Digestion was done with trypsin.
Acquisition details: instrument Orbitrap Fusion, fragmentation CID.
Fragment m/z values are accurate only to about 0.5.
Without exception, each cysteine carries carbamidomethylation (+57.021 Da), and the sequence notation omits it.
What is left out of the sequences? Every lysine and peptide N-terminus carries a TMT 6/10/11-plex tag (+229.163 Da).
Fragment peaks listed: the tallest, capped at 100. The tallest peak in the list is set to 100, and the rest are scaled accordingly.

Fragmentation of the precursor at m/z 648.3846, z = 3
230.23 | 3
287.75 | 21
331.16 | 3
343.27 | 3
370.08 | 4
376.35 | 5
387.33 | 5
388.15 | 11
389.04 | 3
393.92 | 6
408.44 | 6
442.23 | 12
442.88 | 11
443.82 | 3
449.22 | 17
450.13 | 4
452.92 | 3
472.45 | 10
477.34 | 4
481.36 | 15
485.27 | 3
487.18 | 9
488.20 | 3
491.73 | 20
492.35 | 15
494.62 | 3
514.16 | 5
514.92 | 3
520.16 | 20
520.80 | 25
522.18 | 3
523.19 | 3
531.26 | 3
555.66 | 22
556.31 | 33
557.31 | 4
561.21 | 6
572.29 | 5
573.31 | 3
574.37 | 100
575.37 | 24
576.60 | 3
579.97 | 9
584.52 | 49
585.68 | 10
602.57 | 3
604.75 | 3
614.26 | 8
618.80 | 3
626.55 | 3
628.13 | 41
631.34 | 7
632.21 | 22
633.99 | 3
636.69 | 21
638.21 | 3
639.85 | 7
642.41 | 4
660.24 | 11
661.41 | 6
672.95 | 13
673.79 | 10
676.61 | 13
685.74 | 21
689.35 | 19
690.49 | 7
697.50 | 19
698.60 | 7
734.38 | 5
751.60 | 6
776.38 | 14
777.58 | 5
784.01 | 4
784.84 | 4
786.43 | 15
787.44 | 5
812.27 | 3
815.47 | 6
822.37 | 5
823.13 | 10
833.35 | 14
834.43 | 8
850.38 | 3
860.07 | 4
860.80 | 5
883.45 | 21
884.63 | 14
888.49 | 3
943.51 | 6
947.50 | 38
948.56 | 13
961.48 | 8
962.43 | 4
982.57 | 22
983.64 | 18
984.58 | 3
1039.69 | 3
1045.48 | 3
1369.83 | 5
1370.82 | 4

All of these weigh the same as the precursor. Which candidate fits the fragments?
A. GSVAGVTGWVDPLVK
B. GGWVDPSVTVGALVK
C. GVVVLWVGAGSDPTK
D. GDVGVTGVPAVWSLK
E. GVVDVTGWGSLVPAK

Answer: C (GVVVLWVGAGSDPTK). Number of matched b and y ions: 5 for A, 3 for B, 19 for C, 4 for D and 3 for E.

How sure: very strong
Peak labels: 287.75: y3++ | 376.35: y1+ | 452.92: y7++ | 472.45: y8-H2O++ | 477.34: y2+ | 481.36: y8++ | 485.27: b3+ | 491.73: b7++ | 520.80: b8++ | 555.66: b9++ | 574.37: y3+ | 575.37: y3+ isotope | 584.52: b10++ or b4+ | 628.13: b11++ | 676.61: b12-H2O++ | 685.74: b12++ | 689.35: y4+ | 690.49: y4+ isotope | 697.50: b5+ | 698.60: b5+ isotope | 776.38: y5+ | 777.58: y5+ isotope | 815.47: y6-H2O+ | 833.35: y6+ | 834.43: y6+ isotope | 883.45: b6+ | 884.63: b6+ isotope | 961.48: y8+ | 962.43: y8+ isotope | 982.57: b7+ | 1039.69: b8+ | 1369.83: b12+ | 1370.82: b12+ isotope